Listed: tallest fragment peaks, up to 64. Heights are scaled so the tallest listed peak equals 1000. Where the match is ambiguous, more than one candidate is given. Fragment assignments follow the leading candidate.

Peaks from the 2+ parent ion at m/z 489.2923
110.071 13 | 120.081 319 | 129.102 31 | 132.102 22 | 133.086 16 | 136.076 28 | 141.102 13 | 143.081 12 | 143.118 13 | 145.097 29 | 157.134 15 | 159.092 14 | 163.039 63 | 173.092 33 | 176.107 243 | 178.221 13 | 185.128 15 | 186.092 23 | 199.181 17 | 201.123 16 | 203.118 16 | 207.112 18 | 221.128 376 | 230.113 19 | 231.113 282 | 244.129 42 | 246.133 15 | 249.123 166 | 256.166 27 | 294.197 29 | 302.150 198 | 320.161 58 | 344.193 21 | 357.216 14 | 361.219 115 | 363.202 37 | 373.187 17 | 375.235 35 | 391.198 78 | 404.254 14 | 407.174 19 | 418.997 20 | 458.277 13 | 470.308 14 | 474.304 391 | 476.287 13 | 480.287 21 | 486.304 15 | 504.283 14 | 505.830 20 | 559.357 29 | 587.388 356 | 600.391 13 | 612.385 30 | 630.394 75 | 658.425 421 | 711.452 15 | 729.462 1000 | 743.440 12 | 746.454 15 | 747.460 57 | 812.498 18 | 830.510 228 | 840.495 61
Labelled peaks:
361.219	y3
474.304	y4
587.388	y5
294.197	y5++
658.425	y6
729.462	y7
830.510	y8
249.123	b2
320.161	b3
391.198	b4
504.283	b5
344.193	y3-NH3
711.452	y7-H2O
812.498	y8-H2O
231.113	b2-H2O
302.150	b3-H2O
373.187	b4-H2O
221.128	a2
363.202	a4
476.287	a5
480.287	precursor-H2O++
143.081	internal AA
145.097	internal TA-CO
157.134	internal AI-CO
173.092	internal TA
185.128	internal AI
201.123	internal IS
244.129	internal TAA
256.166	internal AAI
357.216	internal TAAI
470.308	internal IISR
120.081	imm F
Top candidate: FTAAIISRV [very strong]
Modified residues: none
Chemical formula: C45H76N12O12
Calculated monoisotopic mass: 976.5706 Da
Bond coverage: 6 of 8
Protein match: Protein phosphatase methylesterase 1 (PPME1, Q9Y570)
Position in protein: 95-103
Taxon: Homo sapiens
Precursor neutral mass: 976.570 Da

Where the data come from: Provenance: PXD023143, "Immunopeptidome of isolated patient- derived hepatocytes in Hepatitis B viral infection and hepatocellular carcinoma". Source species: Homo sapiens. Recorded for this sample: extract: HLA-I bound peptides (immunoprecipitation). The spectra come from peptides that were not subjected to protease digestion. Instrument: Orbitrap Fusion Lumos (fragmentation by HCD).